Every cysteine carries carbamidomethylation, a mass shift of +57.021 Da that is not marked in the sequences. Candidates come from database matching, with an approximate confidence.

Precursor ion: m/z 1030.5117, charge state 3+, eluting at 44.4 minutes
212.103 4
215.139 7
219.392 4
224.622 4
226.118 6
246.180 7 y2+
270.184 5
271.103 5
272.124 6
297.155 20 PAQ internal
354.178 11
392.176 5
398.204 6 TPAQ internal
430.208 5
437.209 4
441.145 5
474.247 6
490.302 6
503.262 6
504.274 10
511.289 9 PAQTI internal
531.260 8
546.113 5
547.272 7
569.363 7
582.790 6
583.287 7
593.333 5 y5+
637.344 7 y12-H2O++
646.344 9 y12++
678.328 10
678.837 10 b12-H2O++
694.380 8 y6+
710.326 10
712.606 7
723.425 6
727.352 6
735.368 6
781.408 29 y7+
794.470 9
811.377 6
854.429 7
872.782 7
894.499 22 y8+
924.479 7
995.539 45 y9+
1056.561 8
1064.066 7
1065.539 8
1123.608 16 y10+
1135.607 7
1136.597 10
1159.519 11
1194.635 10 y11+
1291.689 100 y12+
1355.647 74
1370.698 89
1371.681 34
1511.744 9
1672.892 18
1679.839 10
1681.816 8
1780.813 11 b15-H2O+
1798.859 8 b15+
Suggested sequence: (+42.01)-CTLKSVSNSILECYTPAQTISTEFAVK
ID confidence: very likely, 90%
Theoretical neutral mass: 3088.5097 Da
Error: +1.2 ppm
Intensity explained: 39%
Backbone bonds with an ion: 9 of 26
Protein match: Hepatocyte growth factor receptor (MET, P08581)
Residues: 697-723

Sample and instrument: Source species: Homo sapiens. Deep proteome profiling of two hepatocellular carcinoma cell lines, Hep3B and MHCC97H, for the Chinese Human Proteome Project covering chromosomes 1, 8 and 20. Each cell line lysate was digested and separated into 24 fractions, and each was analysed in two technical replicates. Recorded for this sample: run type: fraction series; strain: MHCC97H; material: cells; health: hepatocellular carcinoma; method: Q Exactive, data-dependent LC-MS/MS; fraction: fraction 13. Fragment ions were generated by HCD.